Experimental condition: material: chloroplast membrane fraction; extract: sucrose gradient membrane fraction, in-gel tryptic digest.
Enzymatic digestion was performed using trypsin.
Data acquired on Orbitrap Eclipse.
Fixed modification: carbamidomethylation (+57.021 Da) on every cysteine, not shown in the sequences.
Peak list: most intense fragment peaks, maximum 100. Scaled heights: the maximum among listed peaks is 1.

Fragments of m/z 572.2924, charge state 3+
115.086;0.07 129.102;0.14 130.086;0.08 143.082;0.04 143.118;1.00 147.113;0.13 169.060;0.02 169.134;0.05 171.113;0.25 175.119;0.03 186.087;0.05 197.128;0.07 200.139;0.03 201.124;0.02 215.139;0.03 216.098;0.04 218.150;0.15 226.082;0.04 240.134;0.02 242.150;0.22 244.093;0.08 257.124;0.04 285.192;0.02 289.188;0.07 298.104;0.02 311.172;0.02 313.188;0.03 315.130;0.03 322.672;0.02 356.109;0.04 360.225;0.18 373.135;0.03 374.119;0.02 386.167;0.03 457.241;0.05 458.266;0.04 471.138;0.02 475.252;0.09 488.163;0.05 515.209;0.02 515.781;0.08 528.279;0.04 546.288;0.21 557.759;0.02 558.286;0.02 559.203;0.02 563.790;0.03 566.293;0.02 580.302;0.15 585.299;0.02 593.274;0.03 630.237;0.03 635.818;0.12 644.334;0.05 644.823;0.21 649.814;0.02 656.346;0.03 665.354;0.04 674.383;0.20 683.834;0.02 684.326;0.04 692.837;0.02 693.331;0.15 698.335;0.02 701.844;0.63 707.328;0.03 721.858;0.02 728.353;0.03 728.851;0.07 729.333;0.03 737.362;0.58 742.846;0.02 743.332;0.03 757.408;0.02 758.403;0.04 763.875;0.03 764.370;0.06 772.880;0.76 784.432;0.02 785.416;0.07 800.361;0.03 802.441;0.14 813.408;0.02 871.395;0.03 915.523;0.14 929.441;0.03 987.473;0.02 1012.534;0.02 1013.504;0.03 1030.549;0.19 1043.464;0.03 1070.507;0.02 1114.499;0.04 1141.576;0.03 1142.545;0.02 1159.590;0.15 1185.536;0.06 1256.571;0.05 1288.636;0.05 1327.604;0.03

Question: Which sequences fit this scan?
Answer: GLAANEEDLQKADAAAK (confidence 99%)

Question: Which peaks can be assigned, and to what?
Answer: [(143.118, "a2"), (772.880, "y15++"), (701.844, "y13++"), (737.362, "y14++"), (171.113, "b2"), (242.150, "b3"), (546.288, "y6"), (644.823, "y12++"), (674.383, "y7"), (1030.549, "y10"), (360.225, "y4"), (580.302, "y11++"), (1159.590, "y11"), (693.331, "y13-NH3++"), (218.150, "y2"), (802.441, "y8"), (129.102, "y1-H2O"), (915.523, "y9"), (147.113, "y1"), (635.818, "y12-H2O++"), (475.252, "y5"), (130.086, "y1-NH3"), (244.093, "internal NE"), (515.781, "y10++"), (115.086, "internal AA-CO"), (728.851, "y14-NH3++"), (785.416, "y8-NH3"), (289.188, "y3"), (764.370, "y15-NH3++"), (488.163, "internal NEED"), (1288.636, "y12"), (186.087, "internal AN"), (457.241, "y5-H2O"), (226.082, "internal NE-H2O"), (216.098, "internal NE-CO"), (143.082, "internal AA"), (528.279, "y6-H2O"), (257.124, "internal AAN"), (356.109, "internal EED-H2O"), (458.266, "y9++"), (763.875, "y15-H2O++"), (315.130, "internal ANE"), (1141.576, "y11-H2O"), (373.135, "internal NEE"), (728.353, "y14-H2O++"), (313.188, "b4"), (200.139, "y2-H2O"), (386.167, "internal AANE"), (692.837, "y13-H2O++"), (585.299, "b11++"), (201.124, "y2-NH3"), (566.293, "parent-H2O+++"), (285.192, "a4"), (1012.534, "y10-H2O"), (374.119, "internal EED"), (784.432, "y8-H2O")]

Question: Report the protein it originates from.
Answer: Plastid-lipid-associated protein 6 (KIW84_063637, A0A9D5A532, Pisum sativum), residues 89 to 105.

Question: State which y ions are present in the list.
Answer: y1, y2, y3, y4, y5, y6, y7, y8, y9, y10, y11, y12, y13, y14 and y15.

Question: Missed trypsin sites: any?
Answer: Missed after K11; count 1.

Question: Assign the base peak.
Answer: The ion a2 accounts for m/z 143.118: the first 2 residues (GL), charge 1+, minus CO.